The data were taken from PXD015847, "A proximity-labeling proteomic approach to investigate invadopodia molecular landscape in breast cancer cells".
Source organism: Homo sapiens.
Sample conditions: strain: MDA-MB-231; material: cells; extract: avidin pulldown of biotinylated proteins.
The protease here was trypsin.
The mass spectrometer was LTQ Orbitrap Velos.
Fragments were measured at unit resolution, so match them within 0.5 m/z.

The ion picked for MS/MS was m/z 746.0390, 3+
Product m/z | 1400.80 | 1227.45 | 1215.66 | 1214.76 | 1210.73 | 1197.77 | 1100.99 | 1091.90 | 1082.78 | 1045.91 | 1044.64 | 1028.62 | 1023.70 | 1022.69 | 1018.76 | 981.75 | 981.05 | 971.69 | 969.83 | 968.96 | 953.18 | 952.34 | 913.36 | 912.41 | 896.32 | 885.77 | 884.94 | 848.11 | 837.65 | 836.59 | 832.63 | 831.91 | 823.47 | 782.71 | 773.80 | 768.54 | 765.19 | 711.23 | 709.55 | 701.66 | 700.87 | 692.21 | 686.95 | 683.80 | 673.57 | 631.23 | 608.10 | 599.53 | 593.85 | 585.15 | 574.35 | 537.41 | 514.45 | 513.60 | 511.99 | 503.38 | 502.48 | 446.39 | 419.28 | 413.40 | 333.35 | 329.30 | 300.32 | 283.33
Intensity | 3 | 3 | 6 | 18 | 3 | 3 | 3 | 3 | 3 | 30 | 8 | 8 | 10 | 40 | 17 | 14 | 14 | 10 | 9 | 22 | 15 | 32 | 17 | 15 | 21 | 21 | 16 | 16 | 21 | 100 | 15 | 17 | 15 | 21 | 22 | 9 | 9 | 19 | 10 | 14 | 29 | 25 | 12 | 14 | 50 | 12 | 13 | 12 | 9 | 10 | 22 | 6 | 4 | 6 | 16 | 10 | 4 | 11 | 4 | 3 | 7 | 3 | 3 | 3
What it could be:
1. AEVID[Carbamidomethyl]KNSGGWWYVQIGEK (80%)
2. AEVIDK[Carbamidomethyl]NSGGWWYVQIGEK (10%)
Too few site-determining ions to place the modification firmly.
From protein: SH3 and PX domain-containing protein 2A (SH3PXD2A, Q5TCZ1)
Observed mass: 2235.095 Da
Fragment assignments, assuming the first: 300.32 (b3); 333.35 (y3); 413.40 (b4); 446.39 (y4); 511.99 (y8++); 574.35 (y5); 608.10 (b11++); 673.57 (y6); 692.21 (b12-H2O++); 700.87 (b12++); 782.71 (b13++); 831.91 (b14++); 836.59 (y7); 837.65 (y7 M+1); 896.32 (b15++); 952.34 (b16++); 971.69 (b9); 981.05 (b17++); 1018.76 (y17++); 1022.69 (y8); 1023.70 (y8 M+1); 1028.62 (b10); 1045.91 (b18++); 1197.77 (b11-NH3); 1214.76 (b11); 1215.66 (b11 M+1); 1400.80 (b12)